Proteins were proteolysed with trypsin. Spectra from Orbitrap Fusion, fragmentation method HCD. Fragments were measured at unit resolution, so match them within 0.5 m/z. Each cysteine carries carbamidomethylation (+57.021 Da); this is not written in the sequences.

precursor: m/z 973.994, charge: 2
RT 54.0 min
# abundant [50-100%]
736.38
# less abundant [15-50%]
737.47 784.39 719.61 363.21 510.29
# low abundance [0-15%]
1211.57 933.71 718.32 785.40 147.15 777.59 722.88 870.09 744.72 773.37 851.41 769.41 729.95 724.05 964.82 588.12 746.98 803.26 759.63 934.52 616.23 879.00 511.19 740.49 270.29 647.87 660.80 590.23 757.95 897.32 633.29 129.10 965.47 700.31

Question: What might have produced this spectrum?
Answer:
#1 LRQLASDAQLDPEFSEK, 99%

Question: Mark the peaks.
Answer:
129.10  y1-H2O
147.15  y1
270.29  b2
363.21  y3
510.29  y4
511.19  y4 isotope
718.32  y6-H2O
719.61  b13 2+
736.38  y6
737.47  y6 isotope
784.39  b7
785.40  b7 isotope
851.41  y7
1211.57  b11